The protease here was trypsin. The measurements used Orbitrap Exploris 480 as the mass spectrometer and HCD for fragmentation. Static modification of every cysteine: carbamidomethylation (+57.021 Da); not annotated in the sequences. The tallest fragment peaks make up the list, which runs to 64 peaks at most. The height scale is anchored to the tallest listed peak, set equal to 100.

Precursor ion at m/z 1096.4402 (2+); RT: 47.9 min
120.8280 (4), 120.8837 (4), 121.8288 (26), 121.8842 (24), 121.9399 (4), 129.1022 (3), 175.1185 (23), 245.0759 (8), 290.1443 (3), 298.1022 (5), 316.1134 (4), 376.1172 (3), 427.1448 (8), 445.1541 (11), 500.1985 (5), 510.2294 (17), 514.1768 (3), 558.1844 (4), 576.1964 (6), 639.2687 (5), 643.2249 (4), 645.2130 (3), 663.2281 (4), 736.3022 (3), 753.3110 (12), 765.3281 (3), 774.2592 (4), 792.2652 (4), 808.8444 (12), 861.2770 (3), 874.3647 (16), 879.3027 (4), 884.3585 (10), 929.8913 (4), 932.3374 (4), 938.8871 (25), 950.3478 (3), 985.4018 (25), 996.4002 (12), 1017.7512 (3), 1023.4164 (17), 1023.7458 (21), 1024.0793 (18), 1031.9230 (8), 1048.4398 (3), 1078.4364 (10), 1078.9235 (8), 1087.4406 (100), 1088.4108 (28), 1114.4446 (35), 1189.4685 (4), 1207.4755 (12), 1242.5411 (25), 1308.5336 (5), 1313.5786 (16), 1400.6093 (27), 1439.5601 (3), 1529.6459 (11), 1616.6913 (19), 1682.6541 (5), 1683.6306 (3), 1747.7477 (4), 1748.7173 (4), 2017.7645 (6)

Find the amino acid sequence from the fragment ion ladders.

At charge 2+, a precursor m/z of 1096.4402 gives a neutral mass of 2190.866 Da.

Reading the y ions from the C-terminus, with water plus a proton (19.018) as the start:
y1 175.1185: +156.1007 = R
y2 290.1443: +115.0258 = D
y4 510.2294: +220.0851 = a gap that could be G + Y
y5 639.2687: +129.0393 = E
y6 753.3110: +114.0423 = N
y7 884.3585: +131.0475 = M
y8 985.4018: +101.0433 = T
y9 1114.4446: +129.0428 = E
y10 1242.5411: +128.0965 = K
y11 1313.5786: +71.0375 = A
y12 1400.6093: +87.0307 = S
y13 1529.6459: +129.0366 = E
y14 1616.6913: +87.0454 = S
Last y -> MH+ (whole peptide): 575.18 = a gap (residues unknown)

Stepping through the b ions from the N-terminus, beginning from a proton (1.007):
b? 316.1134: +315.1061 = a gap that could be E + W
b? 445.1541: +129.0407 = E
b? 576.1964: +131.0423 = M
b? 663.2281: +87.0317 = S
b? 792.2652: +129.0371 = E
b? 879.3027: +87.0375 = S
b? 950.3478: +71.0451 = A
b? 1078.4364: +128.0886 = K
b? 1207.4755: +129.0391 = E
b? 1308.5336: +101.0581 = T
b? 1439.5601: +131.0265 = M
b? 1682.6541: +243.0940 = a gap that could be D + Q, or E + N, or G + W
b? 2017.7645: +335.1104 = a gap (residues unknown)
Spacing between the final b ion and MH+ minus water: 156.10 = R

The steps fix (315.1061 Da)EMSESAKETMNE(220.0851 Da)DR, where a mass stands for residues that they leave open.

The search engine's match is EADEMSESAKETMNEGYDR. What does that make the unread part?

315.1061: EAD, 315.107 by calculation
220.0851: GY, 220.085 by calculation
Its calculated mass is 2190.868 Da, and the precursor gives 2190.866.

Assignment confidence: secure, 99%
Fragment matches: {"y1": 175.1185, "y2": 290.1443, "y4": 510.2294, "y5": 639.2687, "y6": 753.3110, "y7": 884.3585, "y8": 985.4018, "y9": 1114.4446, "y10": 1242.5411, "y11": 1313.5786, "y12": 1400.6093, "y13": 1529.6459, "y13^2": 765.3281, "y14": 1616.6913, "y14^2": 808.8444, "y15^2": 874.3647, "y16^2": 938.8871, "y17^2": 996.4002, "y18^2": 1031.9230, "b3": 316.1134, "b4": 445.1541, "b5": 576.1964, "b6": 663.2281, "b7": 792.2652, "b8": 879.3027, "b9": 950.3478, "b10": 1078.4364, "b11": 1207.4755, "b12": 1308.5336, "b13": 1439.5601, "b15": 1682.6541, "b18": 2017.7645, "y16-H2O^2": 929.8913, "y18-NH3^2": 1023.4164, "b3-H2O": 298.1022, "b4-H2O": 427.1448, "b5-H2O": 558.1844, "b6-H2O": 645.2130, "b7-H2O": 774.2592, "b9-H2O": 932.3374, "b11-H2O": 1189.4685, "precursor-H2O^2": 1087.4406, "int(DE)": 245.0759, "int(DEM)": 376.1172}